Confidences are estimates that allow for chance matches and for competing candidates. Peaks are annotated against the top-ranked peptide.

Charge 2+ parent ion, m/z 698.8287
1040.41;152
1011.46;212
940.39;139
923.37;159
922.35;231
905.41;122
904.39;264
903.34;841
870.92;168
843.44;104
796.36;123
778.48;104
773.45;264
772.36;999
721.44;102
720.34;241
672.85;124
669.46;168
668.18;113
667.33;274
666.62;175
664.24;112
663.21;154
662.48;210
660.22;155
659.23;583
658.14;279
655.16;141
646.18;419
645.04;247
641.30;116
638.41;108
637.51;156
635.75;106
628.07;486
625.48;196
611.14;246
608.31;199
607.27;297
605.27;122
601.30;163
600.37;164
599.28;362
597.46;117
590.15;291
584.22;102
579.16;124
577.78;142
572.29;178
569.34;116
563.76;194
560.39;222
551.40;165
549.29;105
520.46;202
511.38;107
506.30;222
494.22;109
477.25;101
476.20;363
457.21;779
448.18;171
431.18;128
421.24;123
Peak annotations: y4 = 457.21, y5 = 572.29, y6 = 659.23, y7 = 772.36, y8 = 903.34, y9 = 1040.41, y10^2 = 577.78, b4 = 494.22, b8 = 940.39, y6-H2O = 641.30, b4-H2O = 476.20, b5-H2O = 607.27, b6-H2O = 720.34, b8-H2O = 922.35, y6 isotope = 660.22, b6-H2O isotope = 721.44, y7 isotope = 773.45, y8 isotope = 904.39
Putative peptide: ELNHMLSDTGNR(+10) (99%)
Chemical formula: C49[13C]6H91N15[15N]4O21S
Protein: Protein S100-A16 (S100A16, Q96FQ6)
Protein positions: 45-56
Order not shown by the fragments: E1-L2, T9-R12

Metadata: Biological source: Homo sapiens. Sample details: strain: RPE-1; material: cell lysate; extract: GFP nanotrap immunoprecipitation; silac channels: GFP (light), GFP-SNX3 (medium), GFP-SNX12 (heavy). Proteolysis was carried out with trypsin. The measurements used LTQ Orbitrap Velos as the mass spectrometer and CID for fragmentation. Fragment masses are of low resolution, good to about 0.5 m/z.